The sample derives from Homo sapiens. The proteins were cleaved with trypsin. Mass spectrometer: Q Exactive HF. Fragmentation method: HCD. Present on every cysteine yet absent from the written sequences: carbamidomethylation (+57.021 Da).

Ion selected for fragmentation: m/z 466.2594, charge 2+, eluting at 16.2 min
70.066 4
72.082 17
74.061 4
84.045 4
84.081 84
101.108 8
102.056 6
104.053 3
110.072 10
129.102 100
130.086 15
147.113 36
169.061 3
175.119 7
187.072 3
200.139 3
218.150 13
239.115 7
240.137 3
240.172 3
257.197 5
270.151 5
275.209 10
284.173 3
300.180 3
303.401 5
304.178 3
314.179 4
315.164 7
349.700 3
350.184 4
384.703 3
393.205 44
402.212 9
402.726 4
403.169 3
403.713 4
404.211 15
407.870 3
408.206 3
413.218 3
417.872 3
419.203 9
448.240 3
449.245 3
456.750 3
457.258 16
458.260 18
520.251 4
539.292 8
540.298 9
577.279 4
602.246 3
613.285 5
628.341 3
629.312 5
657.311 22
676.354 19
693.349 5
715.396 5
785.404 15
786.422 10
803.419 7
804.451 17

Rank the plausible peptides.
FRDTHKK, 90%

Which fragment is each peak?
129.102	y1-H2O
84.081	Imm-K-NH3
393.205	b6^2
147.113	y1
657.311	b5
457.258	p-H2O^2
130.086	y1-NH3
785.404	b6
110.072	Imm-H
275.209	y2
419.203	b3
101.108	Imm-K
257.197	y2-H2O
629.312	a5
520.251	b4
74.061	Imm-T
628.341	y5
304.178	b2